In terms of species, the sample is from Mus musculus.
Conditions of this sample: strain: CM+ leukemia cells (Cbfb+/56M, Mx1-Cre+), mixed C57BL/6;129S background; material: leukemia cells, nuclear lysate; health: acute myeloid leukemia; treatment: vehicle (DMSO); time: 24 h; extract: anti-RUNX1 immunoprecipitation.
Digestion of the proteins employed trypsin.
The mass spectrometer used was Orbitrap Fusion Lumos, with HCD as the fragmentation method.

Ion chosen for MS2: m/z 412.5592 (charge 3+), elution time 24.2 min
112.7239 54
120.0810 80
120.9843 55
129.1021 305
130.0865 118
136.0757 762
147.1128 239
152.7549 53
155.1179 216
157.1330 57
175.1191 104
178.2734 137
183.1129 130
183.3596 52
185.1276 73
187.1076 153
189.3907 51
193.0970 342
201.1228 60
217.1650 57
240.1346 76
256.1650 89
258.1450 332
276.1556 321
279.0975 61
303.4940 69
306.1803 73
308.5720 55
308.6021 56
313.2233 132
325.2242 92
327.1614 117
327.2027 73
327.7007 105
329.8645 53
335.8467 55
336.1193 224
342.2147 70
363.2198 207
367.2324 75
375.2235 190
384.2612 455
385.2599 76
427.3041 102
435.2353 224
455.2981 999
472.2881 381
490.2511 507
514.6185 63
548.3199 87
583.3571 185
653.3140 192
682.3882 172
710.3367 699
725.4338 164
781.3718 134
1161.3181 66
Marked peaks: b5 455.2981 | imm. Y 136.0757 | y6 710.3367 | y4 490.2511 | b4 384.2612 | y2-H2O 258.1450 | y2 276.1556 | y1-H2O 129.1021 | y1 147.1128 | internal-GYD 336.1193 | y5 653.3140 | y3 375.2235 | b7 583.3571 | y7 781.3718 | b3 313.2233 | b2-NH3 183.1129 | y1-NH3 130.0865 | y5²⁺ 327.1614 | a5 427.3041 | internal-ALA 256.1650 | b4-NH3 367.2324 | internal-AL 185.1276 | internal-ALAA 327.2027 | internal-YD 279.0975 | internal-AL-CO 157.1330
Proposed peptide: KALAAAGYDVEK, very strong
PTMs: none
Elemental formula: C55H90N14O18
Share of listed intensity explained: 65%
Cleavages seen: 9 of 11
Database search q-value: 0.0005